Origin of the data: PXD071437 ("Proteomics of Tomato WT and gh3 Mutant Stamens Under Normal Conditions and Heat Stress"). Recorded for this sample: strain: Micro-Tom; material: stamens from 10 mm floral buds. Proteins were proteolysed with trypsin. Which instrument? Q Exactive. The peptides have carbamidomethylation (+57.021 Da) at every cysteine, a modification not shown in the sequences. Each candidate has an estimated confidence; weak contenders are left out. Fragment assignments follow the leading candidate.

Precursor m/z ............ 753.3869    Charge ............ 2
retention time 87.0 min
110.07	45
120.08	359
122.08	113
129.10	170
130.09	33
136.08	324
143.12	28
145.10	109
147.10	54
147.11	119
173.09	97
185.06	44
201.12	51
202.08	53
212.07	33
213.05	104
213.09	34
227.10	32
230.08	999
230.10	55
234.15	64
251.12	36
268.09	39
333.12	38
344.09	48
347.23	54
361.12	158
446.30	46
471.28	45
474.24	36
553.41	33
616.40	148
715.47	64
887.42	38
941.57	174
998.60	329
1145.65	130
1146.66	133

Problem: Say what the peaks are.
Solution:
147.11	y1 +K
234.15	y2 +S
347.23	y3 +L
446.30	y4 +V
616.40	y6 +GL
715.47	y7 +V
941.57	y9 +PE
471.28	y9++
998.60	y10 +G
1145.65	y11 +F
230.08	b2 +DN
361.12	b3 +M
129.10	y1-H2O
130.09	y1-NH3
212.07	b2-H2O
213.05	b2-NH3
344.09	b3-NH3
202.08	a2
333.12	a3
201.12	internal LS
227.10	internal PE
120.08	F immonium
1146.66	y11 isotope

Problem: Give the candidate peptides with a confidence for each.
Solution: DNMFGPEVGLVLSK (prob. 0.99)